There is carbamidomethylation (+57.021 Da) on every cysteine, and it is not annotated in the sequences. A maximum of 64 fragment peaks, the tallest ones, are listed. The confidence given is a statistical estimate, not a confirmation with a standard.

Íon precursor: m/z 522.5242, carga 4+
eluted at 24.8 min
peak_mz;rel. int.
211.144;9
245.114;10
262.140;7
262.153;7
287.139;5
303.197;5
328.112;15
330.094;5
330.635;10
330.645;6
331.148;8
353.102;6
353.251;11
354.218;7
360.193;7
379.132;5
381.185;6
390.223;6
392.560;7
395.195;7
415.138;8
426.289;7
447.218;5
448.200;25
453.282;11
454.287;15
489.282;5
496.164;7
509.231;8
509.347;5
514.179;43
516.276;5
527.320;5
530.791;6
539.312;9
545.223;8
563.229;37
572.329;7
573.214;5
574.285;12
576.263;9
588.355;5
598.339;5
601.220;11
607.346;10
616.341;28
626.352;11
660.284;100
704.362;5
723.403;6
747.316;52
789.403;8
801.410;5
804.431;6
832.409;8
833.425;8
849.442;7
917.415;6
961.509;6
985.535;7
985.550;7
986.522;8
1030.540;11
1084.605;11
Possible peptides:
1) AGKPVYSEKPLAVSPDDADK (0.99)
Chemical formula: C92H147N23O32
Share of listed intensity explained: 55%
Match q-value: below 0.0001
From protein: MviM-like NAD-dependent oxidoreductase (CCNA_02094, A0A0H3CB32)
Location: 86-105
Measured neutral mass: 2086.068 Da
Fragment ions:
y(2): 262.140
y(4): 448.200
y(5): 563.229
y(6): 660.284
y(6)(2+): 330.645
y(7): 747.316
y(9): 917.415
b(4): 354.218
b(5): 453.282
b(6): 616.341
b(8): 832.409
y(2)-NH3: 245.114
y(5)-H2O: 545.223
b(6)-H2O: 598.339
internal-PL: 211.144
internal-PDD: 328.112
internal-PVY: 360.193
internal-PDDAD: 514.179
internal-PVYSE: 576.263
internal-PVYSEK: 704.362

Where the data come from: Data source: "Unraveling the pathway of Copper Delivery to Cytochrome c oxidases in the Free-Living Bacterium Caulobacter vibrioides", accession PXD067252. Sampled organism(s): Caulobacter vibrioides NA1000. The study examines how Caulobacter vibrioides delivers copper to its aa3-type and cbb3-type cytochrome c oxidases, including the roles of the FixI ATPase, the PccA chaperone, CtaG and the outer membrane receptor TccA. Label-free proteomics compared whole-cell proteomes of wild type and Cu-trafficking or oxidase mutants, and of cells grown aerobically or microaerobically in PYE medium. Enzymatic digestion was performed using trypsin. Instrument | timsTOF Pro.